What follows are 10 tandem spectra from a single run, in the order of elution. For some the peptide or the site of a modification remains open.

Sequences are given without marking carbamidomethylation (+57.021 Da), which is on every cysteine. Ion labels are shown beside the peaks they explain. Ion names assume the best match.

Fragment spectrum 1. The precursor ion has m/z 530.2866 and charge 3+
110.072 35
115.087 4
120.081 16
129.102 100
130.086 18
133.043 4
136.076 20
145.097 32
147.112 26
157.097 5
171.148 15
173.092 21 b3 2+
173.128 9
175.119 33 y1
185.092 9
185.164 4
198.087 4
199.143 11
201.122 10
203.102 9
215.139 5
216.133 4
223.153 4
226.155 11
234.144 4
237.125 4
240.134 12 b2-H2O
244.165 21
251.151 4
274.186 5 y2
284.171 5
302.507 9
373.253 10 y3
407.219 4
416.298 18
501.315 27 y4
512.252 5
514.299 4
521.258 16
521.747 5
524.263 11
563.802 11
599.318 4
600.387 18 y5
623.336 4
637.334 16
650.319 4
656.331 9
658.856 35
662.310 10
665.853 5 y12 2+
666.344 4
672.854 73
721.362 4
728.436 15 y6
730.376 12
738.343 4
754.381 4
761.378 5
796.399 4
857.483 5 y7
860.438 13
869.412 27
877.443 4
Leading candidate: EKSPSTTEQVQVVR picked at isotope +1 [very high, 99%]
Modified residues: none

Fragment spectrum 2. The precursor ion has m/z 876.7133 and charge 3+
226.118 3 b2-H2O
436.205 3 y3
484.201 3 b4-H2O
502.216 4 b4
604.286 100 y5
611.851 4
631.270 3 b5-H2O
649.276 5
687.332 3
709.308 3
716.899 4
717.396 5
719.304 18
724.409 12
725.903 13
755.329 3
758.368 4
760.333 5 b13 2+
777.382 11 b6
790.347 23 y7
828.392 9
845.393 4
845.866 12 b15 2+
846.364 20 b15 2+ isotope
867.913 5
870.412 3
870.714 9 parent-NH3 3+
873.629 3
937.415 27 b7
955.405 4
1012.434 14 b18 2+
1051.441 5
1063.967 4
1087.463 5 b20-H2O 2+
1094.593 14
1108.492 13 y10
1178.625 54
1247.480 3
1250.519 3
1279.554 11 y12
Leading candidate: KDEEFKCPEGQGNGNFADPATCR picked at isotope +1 [high, 90%]; alternatively KDEEFKCPEGQGN(+0.98)GNFADPATCR [very low, 5%]
Modified residues: only the fixed ones
Protein's organism: Nasonia vitripennis

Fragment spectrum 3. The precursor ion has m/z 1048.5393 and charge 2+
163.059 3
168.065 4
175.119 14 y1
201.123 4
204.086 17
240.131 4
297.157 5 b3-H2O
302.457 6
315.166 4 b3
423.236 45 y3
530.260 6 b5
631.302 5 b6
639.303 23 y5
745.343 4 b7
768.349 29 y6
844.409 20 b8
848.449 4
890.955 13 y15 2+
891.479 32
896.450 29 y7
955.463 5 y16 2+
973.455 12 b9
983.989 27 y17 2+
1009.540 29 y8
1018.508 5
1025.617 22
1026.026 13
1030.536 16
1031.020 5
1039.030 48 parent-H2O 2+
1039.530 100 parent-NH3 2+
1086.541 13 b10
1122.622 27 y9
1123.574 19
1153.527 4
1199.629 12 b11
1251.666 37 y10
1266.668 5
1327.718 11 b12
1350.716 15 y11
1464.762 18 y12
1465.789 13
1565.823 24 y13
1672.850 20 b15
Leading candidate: KGESQTNVEILKETDFTR picked at isotope +1 [very high, 99%]
Modified residues: none
Protein's organism: Nasonia vitripennis

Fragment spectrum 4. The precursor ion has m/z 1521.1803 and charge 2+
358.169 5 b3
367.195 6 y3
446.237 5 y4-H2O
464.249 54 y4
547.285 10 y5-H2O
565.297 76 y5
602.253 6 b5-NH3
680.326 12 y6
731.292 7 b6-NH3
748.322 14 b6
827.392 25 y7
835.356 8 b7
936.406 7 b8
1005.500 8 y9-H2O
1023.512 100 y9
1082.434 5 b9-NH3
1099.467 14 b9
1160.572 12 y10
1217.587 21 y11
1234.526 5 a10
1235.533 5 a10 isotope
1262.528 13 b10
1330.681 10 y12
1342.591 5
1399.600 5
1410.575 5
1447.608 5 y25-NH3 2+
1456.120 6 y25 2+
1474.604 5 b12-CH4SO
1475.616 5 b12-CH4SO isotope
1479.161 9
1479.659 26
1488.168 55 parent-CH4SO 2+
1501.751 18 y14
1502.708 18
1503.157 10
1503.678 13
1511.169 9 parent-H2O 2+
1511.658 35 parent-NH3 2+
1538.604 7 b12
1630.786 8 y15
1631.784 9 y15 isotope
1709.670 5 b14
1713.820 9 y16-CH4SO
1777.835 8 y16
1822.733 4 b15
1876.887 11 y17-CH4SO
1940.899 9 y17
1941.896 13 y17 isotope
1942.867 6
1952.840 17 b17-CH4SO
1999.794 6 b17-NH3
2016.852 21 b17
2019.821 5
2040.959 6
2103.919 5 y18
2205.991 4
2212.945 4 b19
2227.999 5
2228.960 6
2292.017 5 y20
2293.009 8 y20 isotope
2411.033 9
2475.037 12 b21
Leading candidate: KNDFNESTYYM(+15.99)EGNLGHPVFDTPYGK picked at isotope +2 [very high, 99%]
Modified residues: oxidation on M11
Protein's organism: Nasonia vitripennis

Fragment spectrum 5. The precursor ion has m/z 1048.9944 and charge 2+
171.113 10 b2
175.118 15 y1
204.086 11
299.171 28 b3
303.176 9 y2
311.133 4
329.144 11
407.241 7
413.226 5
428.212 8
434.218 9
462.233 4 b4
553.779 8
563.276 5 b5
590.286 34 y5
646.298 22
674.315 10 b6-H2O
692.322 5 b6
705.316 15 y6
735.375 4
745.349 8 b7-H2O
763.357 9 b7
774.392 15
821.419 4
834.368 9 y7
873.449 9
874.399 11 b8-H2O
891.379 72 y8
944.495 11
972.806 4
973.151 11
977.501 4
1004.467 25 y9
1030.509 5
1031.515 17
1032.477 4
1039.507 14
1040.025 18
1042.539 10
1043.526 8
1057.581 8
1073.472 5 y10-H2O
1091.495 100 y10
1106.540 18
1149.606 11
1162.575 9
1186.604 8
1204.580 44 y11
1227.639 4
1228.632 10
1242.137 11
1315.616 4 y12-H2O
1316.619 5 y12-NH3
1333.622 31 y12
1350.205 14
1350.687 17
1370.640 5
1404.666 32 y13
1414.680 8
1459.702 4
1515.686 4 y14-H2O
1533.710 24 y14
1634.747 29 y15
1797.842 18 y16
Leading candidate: GLQYTEAEISIGEDGTEQR picked at isotope +1 [very high, 99%]
Modified residues: none
Protein's organism: Nasonia vitripennis

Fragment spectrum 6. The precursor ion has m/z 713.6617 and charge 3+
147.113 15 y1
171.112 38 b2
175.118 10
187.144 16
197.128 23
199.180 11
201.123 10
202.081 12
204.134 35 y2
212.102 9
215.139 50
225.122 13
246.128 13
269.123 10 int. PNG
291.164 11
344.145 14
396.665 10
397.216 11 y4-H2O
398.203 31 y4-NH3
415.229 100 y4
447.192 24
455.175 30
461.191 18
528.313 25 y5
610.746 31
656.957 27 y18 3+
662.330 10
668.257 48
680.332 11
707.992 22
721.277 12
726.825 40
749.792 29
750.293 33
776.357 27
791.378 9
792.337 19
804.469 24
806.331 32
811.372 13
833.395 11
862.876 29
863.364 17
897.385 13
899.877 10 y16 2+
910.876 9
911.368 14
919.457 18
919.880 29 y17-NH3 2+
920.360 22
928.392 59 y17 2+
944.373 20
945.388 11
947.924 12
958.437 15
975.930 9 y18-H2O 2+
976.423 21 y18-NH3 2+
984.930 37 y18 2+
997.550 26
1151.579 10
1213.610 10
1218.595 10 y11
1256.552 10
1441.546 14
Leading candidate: GLLGNANNEPSDDYILPNGK plus a calcium ion in place of two protons (+37.947 Da), site not determined [low, 40%]

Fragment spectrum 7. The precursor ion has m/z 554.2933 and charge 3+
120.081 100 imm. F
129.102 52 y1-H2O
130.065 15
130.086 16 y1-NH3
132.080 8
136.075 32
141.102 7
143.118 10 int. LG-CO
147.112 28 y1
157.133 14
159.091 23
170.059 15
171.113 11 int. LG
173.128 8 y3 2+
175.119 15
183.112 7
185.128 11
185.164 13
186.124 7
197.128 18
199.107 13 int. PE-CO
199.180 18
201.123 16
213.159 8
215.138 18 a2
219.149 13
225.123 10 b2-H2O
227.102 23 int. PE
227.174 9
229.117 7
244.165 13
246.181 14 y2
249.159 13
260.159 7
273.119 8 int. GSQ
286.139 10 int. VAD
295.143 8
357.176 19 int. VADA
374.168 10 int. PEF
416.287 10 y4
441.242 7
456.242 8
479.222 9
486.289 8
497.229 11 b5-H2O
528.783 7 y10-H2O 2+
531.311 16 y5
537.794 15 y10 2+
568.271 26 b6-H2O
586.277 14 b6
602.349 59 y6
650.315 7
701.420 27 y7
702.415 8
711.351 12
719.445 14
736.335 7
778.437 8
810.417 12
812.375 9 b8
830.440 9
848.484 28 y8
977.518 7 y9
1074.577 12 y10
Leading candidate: ELGSQAPEFVADAVVK picked at isotope +1 [very high, 99%]
Modified residues: none
Protein's organism: Nasonia vitripennis

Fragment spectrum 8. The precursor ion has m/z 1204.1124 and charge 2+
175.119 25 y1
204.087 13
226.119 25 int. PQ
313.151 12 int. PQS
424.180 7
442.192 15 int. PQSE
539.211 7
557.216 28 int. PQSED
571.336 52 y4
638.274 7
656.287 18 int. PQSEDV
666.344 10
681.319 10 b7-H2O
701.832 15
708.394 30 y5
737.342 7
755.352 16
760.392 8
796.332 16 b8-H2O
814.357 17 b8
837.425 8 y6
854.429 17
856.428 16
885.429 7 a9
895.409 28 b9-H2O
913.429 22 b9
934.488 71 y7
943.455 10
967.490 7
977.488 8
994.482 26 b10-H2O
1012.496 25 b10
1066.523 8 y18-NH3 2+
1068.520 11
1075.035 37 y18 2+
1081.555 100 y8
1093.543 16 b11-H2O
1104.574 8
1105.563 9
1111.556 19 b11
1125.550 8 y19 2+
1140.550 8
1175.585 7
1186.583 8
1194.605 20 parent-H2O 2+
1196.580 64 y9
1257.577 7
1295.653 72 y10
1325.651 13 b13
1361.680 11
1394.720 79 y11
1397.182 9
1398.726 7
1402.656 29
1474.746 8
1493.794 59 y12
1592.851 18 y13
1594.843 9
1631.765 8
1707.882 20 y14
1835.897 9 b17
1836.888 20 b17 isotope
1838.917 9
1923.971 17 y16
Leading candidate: VGTPQSEDVVVVDFPEHPLWR picked at isotope +1 [very high, 99%]
Modified residues: none
Protein's organism: Nasonia vitripennis

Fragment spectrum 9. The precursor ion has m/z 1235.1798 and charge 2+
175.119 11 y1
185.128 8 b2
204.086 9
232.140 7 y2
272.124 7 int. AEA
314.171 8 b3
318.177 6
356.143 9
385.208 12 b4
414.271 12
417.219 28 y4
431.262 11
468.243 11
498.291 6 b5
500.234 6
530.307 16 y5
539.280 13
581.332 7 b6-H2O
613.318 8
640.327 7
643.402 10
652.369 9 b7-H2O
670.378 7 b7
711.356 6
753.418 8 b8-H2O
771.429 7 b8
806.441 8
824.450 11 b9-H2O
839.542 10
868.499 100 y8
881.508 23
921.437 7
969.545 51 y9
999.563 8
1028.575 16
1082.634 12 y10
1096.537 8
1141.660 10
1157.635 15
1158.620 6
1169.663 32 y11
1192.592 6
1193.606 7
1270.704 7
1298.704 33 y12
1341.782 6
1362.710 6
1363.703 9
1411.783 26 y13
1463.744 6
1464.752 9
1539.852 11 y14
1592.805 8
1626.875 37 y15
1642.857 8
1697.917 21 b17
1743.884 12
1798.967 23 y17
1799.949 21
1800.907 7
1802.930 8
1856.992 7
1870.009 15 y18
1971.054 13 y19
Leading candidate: LAEALTATASQLESLTPQLINAGR picked at isotope +1 [very high, 99%]
Modified residues: none

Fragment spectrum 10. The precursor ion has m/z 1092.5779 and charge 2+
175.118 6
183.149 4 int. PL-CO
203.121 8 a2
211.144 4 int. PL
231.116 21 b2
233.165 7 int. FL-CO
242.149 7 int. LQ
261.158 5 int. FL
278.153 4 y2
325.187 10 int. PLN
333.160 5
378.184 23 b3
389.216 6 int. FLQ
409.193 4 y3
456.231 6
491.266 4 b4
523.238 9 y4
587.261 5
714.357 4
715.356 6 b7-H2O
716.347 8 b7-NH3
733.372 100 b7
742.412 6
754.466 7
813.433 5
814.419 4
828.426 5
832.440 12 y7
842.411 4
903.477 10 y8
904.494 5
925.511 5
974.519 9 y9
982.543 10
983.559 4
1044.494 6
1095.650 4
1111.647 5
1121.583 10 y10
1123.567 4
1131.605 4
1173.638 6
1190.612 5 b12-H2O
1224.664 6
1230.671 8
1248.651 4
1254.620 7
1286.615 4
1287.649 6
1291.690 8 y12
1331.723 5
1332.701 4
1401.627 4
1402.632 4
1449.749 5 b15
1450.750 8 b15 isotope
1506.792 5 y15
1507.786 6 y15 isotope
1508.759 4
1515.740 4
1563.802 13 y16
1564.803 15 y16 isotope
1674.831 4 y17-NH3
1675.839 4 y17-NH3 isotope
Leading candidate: VMFLQGGGTGLFAAVPLNMMK picked at isotope +2 [high, 90%]
Modified residues: none
Protein's organism: Nasonia vitripennis

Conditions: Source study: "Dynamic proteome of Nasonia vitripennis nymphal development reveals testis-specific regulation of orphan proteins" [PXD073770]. The sample analysed here came from Nasonia vitripennis. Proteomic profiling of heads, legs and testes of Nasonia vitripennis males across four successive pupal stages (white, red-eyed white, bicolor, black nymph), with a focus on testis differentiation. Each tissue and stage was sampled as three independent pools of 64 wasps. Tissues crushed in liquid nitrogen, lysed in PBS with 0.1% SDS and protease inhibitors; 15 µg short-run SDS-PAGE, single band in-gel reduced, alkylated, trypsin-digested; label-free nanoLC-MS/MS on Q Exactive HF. Enzyme used for proteolysis: trypsin. Tandem mass spectra were obtained on Q Exactive HF.